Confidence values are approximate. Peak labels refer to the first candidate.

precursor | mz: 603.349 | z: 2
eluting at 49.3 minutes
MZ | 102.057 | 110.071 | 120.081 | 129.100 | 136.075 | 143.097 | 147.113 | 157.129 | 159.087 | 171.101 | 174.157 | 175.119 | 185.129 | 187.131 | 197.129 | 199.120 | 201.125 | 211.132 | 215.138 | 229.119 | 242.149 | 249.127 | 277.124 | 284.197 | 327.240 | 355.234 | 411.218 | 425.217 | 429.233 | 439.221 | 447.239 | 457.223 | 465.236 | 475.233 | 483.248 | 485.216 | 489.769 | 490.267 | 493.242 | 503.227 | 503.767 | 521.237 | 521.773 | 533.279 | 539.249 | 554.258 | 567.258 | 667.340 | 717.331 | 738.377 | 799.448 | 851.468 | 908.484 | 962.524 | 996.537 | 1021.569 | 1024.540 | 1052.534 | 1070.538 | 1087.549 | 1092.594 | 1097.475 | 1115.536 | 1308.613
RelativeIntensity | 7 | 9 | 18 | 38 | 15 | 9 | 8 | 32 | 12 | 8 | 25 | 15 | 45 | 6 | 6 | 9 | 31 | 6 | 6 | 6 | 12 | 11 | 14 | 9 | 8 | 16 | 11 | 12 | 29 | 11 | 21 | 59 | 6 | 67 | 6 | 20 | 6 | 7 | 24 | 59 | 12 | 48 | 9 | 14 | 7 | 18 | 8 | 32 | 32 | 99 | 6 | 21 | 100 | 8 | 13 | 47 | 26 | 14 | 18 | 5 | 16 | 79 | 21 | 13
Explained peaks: 102.057 immonium E; 136.075 immonium Y; 175.119 y1; 185.129 b2; 242.149 int ALG; 284.197 int LGI; 327.240 a4; 355.234 b4; 425.217 y3; 554.258 y4; 667.340 y5; 738.377 y6; 851.468 y7; 908.484 y8; 1021.569 y9; 1092.594 y10
What it could be:
1. LALGIALESYR 0.99
Modifications: none
Chemical formula: C55H92N14O16
Intensity explained: 34%
Measured neutral mass: 1204.683 Da

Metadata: For digestion, trypsin was used.